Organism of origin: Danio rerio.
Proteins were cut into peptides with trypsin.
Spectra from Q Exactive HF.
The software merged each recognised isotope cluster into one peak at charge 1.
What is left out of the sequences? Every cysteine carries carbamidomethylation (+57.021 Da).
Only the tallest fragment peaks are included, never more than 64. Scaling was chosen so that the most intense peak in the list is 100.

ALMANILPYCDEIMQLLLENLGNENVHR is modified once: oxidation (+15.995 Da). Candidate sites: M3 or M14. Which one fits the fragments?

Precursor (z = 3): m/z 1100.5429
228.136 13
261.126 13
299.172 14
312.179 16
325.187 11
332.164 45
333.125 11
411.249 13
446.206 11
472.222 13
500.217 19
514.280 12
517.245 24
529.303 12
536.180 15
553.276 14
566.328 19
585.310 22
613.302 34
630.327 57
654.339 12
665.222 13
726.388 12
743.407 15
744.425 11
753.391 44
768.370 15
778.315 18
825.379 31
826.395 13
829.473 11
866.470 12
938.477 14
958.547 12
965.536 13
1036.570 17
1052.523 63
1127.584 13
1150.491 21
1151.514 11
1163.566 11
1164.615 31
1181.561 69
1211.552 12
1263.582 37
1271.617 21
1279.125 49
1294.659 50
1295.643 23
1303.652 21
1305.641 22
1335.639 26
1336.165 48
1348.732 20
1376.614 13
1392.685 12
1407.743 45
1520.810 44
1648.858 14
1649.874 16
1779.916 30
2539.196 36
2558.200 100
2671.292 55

The ion evidence from b3 at 332.164, b6 at 630.327 and y21 2+ at 1279.125 matches a modified M3 and not a modification on M14. The site is M3: ALM[+15.9949]ANILPYCDEIMQLLLENLGNENVHR.

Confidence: near certain, 99%
Peaks accounted for: 312.179 y2 +HR, 411.249 y3 +V, 654.339 y5 +EN, 768.370 y6 +N, 938.477 y8 +LG, 1052.523 y9 +N, 1181.561 y10 +E, 1294.659 y11 +L, 1407.743 y12 +L, 1520.810 y13 +L, 1648.858 y14 +Q, 1779.916 y15 +M, 1279.125 y21 2+, 1335.639 y22 2+ +L, 332.164 b3 +ALM[+15.9949], 517.245 b5 +AN, 630.327 b6 +I, 743.407 b7 +L, 1163.566 b10 +PYC, 2539.196 y21-H2O, 500.217 b5-NH3, 566.328 b6-CH4SO, 613.302 b6-NH3, 726.388 b7-NH3, 228.136 NI internal, 261.126 LM[+15.9949] internal, 299.172 ANI internal, 333.125 M[+15.9949]AN internal, 446.206 LM[+15.9949]AN internal, 536.180 PYCD internal, 665.222 PYCDE internal, 1649.874 y14 M+1